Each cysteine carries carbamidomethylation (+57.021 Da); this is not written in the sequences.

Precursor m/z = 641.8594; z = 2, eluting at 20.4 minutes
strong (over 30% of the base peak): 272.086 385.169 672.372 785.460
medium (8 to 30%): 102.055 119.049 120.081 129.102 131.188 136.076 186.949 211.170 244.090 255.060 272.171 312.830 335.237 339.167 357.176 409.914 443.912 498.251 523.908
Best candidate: (+27.99)-NELLINGLGVGR
Assignment confidence: very low
Next best: -
Neutral mass: 1281.704 Da
Fragment ions:
immonium E	102.055
a2	244.090
b2-NH3	255.060
b2	272.086
a3	357.176
b3	385.169
b4	498.251
y7	672.372
y8	785.460

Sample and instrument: The study covers Dictyostelium discoideum and Salmonella enterica subsp. enterica serovar Typhimurium str. 14028S. Recorded for this sample: fraction: gel slice 2. Cleaved with trypsin. Acquisition details: instrument Q Exactive, fragmentation HCD.